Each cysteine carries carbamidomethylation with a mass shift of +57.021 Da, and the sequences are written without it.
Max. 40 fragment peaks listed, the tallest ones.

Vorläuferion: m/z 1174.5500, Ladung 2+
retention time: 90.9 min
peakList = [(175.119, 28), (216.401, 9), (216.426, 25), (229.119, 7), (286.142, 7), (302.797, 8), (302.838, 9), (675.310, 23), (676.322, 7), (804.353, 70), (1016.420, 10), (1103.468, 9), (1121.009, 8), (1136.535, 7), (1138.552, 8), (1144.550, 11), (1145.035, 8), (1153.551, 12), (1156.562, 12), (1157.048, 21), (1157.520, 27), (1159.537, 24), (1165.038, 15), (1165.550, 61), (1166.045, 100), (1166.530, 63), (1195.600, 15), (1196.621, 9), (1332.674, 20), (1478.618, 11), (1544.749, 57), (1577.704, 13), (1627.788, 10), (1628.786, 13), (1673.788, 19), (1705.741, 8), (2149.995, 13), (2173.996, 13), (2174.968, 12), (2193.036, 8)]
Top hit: (ac)-RSPFLQVFNNSPDESSYYR (confidence 0.80)
Observed mass: 2347.085 Da
Peak identities: 175.119 = y1, 675.310 = y5, 804.353 = y6, 1016.420 = y8, 1103.468 = y9, 1165.550 = parent-H2O^2, 1166.045 = parent-NH3^2, 1332.674 = b11, 1478.618 = y12, 1544.749 = b13, 1577.704 = y13, 1673.788 = b14, 1705.741 = y14, 2149.995 = y18, 2173.996 = b18

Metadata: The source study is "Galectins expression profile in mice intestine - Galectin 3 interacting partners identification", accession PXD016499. Organism: Mus musculus. Conditions of this sample: strain: C57BL/6; material: jejunum enterocytes. Enzyme: trypsin. For these spectra the fragmentation method was HCD.